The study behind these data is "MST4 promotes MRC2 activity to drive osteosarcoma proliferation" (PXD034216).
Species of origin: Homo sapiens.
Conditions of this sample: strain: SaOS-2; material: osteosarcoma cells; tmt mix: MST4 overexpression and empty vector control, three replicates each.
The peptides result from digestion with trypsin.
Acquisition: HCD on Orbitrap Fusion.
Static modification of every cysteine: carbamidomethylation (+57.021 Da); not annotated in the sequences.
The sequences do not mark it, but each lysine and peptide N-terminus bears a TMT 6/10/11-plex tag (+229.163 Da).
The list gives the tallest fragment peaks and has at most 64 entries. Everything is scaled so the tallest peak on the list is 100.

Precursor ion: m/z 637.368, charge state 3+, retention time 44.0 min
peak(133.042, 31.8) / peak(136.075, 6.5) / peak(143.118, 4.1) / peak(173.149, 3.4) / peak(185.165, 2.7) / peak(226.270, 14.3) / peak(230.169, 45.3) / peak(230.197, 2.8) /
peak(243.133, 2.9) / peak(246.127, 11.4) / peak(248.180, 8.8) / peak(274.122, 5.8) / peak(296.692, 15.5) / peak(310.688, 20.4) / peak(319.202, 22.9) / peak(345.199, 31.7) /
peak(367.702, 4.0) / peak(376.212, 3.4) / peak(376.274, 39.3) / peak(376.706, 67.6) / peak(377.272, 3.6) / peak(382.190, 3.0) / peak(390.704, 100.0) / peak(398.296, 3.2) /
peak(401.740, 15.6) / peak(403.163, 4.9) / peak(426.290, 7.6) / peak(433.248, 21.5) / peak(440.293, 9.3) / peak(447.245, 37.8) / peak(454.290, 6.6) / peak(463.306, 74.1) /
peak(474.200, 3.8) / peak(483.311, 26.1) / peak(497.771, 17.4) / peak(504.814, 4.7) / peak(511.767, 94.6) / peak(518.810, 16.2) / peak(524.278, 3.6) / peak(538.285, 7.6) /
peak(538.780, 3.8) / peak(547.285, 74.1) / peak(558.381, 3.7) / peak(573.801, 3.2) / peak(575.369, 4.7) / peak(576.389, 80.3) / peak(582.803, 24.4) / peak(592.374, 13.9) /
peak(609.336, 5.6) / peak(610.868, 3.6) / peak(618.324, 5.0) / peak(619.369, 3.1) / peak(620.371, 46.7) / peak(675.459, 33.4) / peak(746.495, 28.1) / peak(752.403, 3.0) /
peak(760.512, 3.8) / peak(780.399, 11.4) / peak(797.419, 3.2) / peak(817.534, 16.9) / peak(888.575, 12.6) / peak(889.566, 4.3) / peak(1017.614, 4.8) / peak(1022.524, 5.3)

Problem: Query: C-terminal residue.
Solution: K, that is, lysine.

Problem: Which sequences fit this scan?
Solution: PVGHCLEAAAVLSK (prob. 99%)

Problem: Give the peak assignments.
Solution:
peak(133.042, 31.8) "imm. C(cam)" / peak(136.075, 6.5) "?" / peak(143.118, 4.1) "?" / peak(173.149, 3.4) "?" / peak(185.165, 2.7) "?" / peak(226.270, 14.3) "?" / peak(230.169, 45.3) "cleaved tag" / peak(230.197, 2.8) "?" /
peak(243.133, 2.9) "LE internal" / peak(246.127, 11.4) "CL-CO internal" / peak(248.180, 8.8) "?" / peak(274.122, 5.8) "CL internal" / peak(296.692, 15.5) "?" / peak(310.688, 20.4) "b(4)^2" / peak(319.202, 22.9) "?" / peak(345.199, 31.7) "?" /
peak(367.702, 4.0) "?" / peak(376.212, 3.4) "?" / peak(376.274, 39.3) "y(1)" / peak(376.706, 67.6) "?" / peak(377.272, 3.6) "?" / peak(382.190, 3.0) "?" / peak(390.704, 100.0) "b(5)^2" / peak(398.296, 3.2) "a(2)" /
peak(401.740, 15.6) "?" / peak(403.163, 4.9) "CLE internal" / peak(426.290, 7.6) "b(2)" / peak(433.248, 21.5) "?" / peak(440.293, 9.3) "?" / peak(447.245, 37.8) "b(6)^2" / peak(454.290, 6.6) "?" / peak(463.306, 74.1) "y(2)" /
peak(474.200, 3.8) "CLEA internal" / peak(483.311, 26.1) "b(3)" / peak(497.771, 17.4) "?" / peak(504.814, 4.7) "?" / peak(511.767, 94.6) "b(7)^2" / peak(518.810, 16.2) "?" / peak(524.278, 3.6) "?" / peak(538.285, 7.6) "b(8)-H2O^2" /
peak(538.780, 3.8) "?" / peak(547.285, 74.1) "b(8)^2" / peak(558.381, 3.7) "y(3)-H2O" / peak(573.801, 3.2) "b(9)-H2O^2" / peak(575.369, 4.7) "?" / peak(576.389, 80.3) "y(3)" / peak(582.803, 24.4) "b(9)^2" / peak(592.374, 13.9) "a(4)" /
peak(609.336, 5.6) "?" / peak(610.868, 3.6) "?" / peak(618.324, 5.0) "b(10)^2" / peak(619.369, 3.1) "?" / peak(620.371, 46.7) "b(4)" / peak(675.459, 33.4) "y(4)" / peak(746.495, 28.1) "y(5)" / peak(752.403, 3.0) "a(5)" /
peak(760.512, 3.8) "?" / peak(780.399, 11.4) "b(5)" / peak(797.419, 3.2) "?" / peak(817.534, 16.9) "y(6)" / peak(888.575, 12.6) "y(7)" / peak(889.566, 4.3) "?" / peak(1017.614, 4.8) "y(8)" / peak(1022.524, 5.3) "b(7)"

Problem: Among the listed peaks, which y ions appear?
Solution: y1, y2, y3, y4, y5, y6, y7 and y8.